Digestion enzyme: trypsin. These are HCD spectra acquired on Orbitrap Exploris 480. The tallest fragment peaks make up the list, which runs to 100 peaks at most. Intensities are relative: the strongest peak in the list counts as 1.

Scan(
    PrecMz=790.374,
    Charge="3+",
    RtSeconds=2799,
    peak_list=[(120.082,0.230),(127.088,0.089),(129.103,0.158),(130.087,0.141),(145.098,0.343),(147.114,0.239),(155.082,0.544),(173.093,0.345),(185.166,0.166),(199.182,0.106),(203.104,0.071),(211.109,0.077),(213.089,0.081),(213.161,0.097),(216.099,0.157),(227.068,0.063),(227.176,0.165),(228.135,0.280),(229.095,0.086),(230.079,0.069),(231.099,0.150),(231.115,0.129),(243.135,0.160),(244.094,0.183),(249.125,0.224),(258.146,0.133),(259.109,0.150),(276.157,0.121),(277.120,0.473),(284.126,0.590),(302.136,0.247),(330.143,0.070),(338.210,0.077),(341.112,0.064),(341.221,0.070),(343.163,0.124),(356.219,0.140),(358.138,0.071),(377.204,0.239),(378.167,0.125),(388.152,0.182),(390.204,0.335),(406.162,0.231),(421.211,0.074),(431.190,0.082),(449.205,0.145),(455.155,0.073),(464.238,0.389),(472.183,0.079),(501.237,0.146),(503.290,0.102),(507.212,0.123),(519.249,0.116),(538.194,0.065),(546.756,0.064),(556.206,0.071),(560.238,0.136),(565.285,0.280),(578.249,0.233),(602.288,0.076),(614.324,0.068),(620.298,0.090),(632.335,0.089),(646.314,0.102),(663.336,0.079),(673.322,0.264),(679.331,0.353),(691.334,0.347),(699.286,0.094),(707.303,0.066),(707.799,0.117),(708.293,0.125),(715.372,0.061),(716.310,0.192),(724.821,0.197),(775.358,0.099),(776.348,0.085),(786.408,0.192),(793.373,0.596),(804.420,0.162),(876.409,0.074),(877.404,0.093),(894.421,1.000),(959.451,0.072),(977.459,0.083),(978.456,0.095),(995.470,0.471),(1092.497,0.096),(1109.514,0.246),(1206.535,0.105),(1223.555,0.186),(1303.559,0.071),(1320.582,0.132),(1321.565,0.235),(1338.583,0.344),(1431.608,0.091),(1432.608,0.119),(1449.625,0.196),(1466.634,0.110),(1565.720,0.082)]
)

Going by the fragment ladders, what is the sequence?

Given a precursor m/z of 790.374 and a charge of 3+, the neutral mass equals 2368.100 Da.

The y ladder begins at 19.018 (water plus a proton) and is read from the C-terminus:
y1 147.114: +128.096 = K
y2 276.157: +129.043 = E
y3 377.204: +101.047 = T
y4 464.238: +87.034 = S
y5 565.285: +101.047 = T
y6 679.331: +114.046 = N
y7 793.373: +114.042 = N
y8 894.421: +101.048 = T
y9 995.470: +101.049 = T
y10 1109.514: +114.044 = N
y11 1223.555: +114.041 = N
y12 1338.583: +115.028 = D
y13 1466.634: +128.051 = Q
y14 1565.720: +99.086 = V
Remaining mass between the last y ion and MH+: 803.39 = a gap, left open

The b series goes from the N-terminus, and its starting value is a proton (1.007):
b2 173.093: +172.086 = maybe A + T; order not shown
b3 302.136: +129.043 = E
b4 449.205: +147.069 = F
b5 578.249: +129.044 = E
b6 691.334: +113.085 = L/I
b7 804.420: +113.086 = L/I

These singly charged ions give only part of the sequence: (172.086 Da)EFELLVQDNNTTNNTSTEK. L stands for leucine or isoleucine, which have the same mass.

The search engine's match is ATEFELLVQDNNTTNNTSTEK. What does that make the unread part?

172.086 Da is AT, whose residues add up to 172.085.
The peptide's calculated mass is 2368.103 Da.

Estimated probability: 99%
Peaks accounted for:
147.11,y1
276.16,y2
377.20,y3
464.24,y4
565.29,y5
679.33,y6
793.37,y7
894.42,y8
995.47,y9
1109.51,y10
1223.56,y11
1338.58,y12
1466.63,y13
1565.72,y14
173.09,b2
302.14,b3
449.21,b4
578.25,b5
691.33,b6
804.42,b7
129.10,y1-H2O
130.09,y1-NH3
258.15,y2-H2O
775.36,y7-H2O
776.35,y7-NH3
876.41,y8-H2O
977.46,y9-H2O
1206.54,y11-NH3
1320.58,y12-H2O
1321.57,y12-NH3
1449.63,y13-NH3
724.82,y13-H2O++
155.08,b2-H2O
284.13,b3-H2O
431.19,b4-H2O
560.24,b5-H2O
673.32,b6-H2O
786.41,b7-H2O
145.10,a2
421.21,a4
663.34,a6
185.17,LV-CO internal
199.18,LL-CO internal
203.10,TT internal
213.09,TE-H2O internal
213.16,LV internal
216.10,NT internal
227.18,LL internal
228.14,VQ internal
229.10,NN internal
230.08,DN internal
231.10,TE internal
243.14,EL internal
244.09,QD internal
249.13,EF-CO internal
259.11,EF-H2O internal
277.12,EF internal
330.14,NNT internal
338.21,ELL-H2O internal
341.22,LVQ internal
343.16,VQD internal
356.22,ELL internal
358.14,QDN internal
378.17,TEF internal
388.15,EFE-H2O internal
390.20,FEL internal
406.16,EFE internal
472.18,QDNN internal
503.29,FELL internal
507.21,TEFE internal
519.25,EFEL internal
120.08,Imm-F
978.46,y9-H2O isotope